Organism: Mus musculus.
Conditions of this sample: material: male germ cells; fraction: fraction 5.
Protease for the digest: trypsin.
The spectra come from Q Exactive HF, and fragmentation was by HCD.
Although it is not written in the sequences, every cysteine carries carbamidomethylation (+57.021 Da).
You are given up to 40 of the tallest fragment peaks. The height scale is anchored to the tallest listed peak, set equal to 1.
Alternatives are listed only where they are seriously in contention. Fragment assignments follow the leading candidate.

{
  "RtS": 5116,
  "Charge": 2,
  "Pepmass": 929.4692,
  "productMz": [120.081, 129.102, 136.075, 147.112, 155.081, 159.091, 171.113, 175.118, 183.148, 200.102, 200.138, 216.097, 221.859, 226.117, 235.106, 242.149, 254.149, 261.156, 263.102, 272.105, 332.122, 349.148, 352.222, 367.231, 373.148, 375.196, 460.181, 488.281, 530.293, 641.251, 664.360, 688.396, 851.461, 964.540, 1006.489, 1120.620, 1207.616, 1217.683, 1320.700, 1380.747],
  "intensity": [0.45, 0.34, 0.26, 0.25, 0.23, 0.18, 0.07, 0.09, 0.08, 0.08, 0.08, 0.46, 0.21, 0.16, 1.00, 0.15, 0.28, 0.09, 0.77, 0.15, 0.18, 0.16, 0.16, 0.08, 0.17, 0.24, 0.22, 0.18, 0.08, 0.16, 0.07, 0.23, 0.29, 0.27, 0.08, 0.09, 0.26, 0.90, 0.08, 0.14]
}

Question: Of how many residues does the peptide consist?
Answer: Number of residues: 17.

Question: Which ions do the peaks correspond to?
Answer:
y1	147.112
y2	261.156
y4	375.196
y5	488.281
y7	688.396
y8	851.461
y9	964.540
y11	1120.620
y12	1217.683
y13	1380.747
b2	263.102
b5	641.251
y1-H2O	129.102
b3-H2O	332.122
b4-H2O	460.181
a2	235.106
internal PG	155.081
internal LG	171.113
internal SQ	216.097
internal PGV	254.149
internal PGVL	367.231
internal PGVLY	530.293
F immonium	120.081
Y immonium	136.075

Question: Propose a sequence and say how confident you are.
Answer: DFSQYPGVLYSLLGGNK, probability 0.99

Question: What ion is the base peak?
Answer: Peak at m/z 235.106, assigned a2: the first 2 residues (DF), charge 1+, minus CO.

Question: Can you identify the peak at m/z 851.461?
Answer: Peak at m/z 851.461, assigned y8: the last 8 residues (YSLLGGNK), charge 1+.